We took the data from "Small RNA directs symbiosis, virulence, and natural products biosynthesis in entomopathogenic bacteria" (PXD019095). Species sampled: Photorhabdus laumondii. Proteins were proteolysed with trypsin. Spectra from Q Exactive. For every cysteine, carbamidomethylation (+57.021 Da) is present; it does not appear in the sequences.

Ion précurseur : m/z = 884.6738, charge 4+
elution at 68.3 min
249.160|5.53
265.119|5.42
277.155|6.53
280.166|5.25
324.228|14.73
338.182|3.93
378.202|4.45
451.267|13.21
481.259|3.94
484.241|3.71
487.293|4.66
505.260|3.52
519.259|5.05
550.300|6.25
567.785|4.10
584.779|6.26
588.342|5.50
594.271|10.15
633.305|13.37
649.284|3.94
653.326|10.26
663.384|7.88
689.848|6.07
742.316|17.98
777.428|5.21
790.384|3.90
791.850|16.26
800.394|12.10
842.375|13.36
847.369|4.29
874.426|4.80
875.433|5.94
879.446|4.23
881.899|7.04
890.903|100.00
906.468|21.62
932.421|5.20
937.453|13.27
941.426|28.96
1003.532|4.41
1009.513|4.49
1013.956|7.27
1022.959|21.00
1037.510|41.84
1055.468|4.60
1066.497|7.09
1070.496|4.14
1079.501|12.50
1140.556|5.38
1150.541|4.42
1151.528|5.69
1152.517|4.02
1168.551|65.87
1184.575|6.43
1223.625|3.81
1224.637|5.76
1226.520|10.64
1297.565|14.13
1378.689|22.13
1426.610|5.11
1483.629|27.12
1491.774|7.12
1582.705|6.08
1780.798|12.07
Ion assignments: 338.182: y2, 451.267: y3, 653.326: y5, 800.394: y6, 937.453: y7, 1066.497: y8, 1226.520: y9, 1297.565: y10, 649.284: y10++, 1426.610: y11, 1483.629: y12, 742.316: y12++, 1582.705: y13, 791.850: y13++, 842.375: y14++, 1780.798: y15, 890.903: y15++, 594.271: y15+++, 941.426: y16++, 1022.959: y17++, 1079.501: y18++, 1184.575: y20++, 550.300: b5, 663.384: b6, 777.428: b7, 906.468: b8, 1037.510: b9, 519.259: b9++, 1168.551: b10, 584.779: b10++, 633.305: b11++, 1378.689: b12, 689.848: b12++, 1491.774: b13, 881.899: y15-H2O++, 932.421: y16-H2O++, 1013.956: y17-H2O++, 1070.496: y18-H2O++, 1150.541: b10-H2O, 1151.528: b10-NH3, 1009.513: a9, 1140.556: a10, 249.160: internal IY-CO, 265.119: internal YT, 277.155: internal IY, 324.228: internal PII, 378.202: internal IYT, 484.241: internal PTVGE, 487.293: internal PIIY, 588.342: internal PIIYT, 1152.517: b10-NH3 M+1
What it could be:
  LLDAHLNEMMPIIYTPTVGEACEHFSDIYR	very high, 99%
Modifications: only the fixed ones | Chemical formula: C157H239N39O48S3 | Theoretical neutral mass: 3534.6622 Da | Error: +1.1 ppm | Bond coverage: 23 of 29 | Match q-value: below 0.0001 | Source protein: NAD-dependent malic enzyme (maeA, Q7N6K4) | Location: 91-120 | Species: Photorhabdus laumondii | Neutral mass: 3534.666 Da